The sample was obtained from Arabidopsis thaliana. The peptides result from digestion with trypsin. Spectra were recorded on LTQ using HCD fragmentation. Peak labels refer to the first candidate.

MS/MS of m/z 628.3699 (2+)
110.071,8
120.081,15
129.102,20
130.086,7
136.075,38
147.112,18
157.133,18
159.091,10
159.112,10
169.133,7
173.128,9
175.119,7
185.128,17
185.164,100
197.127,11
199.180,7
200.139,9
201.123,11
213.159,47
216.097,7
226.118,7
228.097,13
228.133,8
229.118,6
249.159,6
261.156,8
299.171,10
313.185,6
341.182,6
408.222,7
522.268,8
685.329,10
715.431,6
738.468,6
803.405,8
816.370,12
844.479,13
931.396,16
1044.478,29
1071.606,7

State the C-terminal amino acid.
K, that is, lysine.

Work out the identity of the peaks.
y1-H2O 129.102, y1-NH3 130.086, y1 147.112, a2 157.133, b2 185.128, b3 299.171, y6 715.431, y7 844.479, y9 1071.606

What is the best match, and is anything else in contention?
{"LANLENLEVIK": "99%"}

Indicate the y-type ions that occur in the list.
y1, y6, y7 and y9.

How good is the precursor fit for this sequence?
The calculated m/z equals 628.3665; accordingly, the error equals +5.5 ppm.

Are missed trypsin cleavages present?
No site was missed.

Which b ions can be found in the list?
b2 and b3.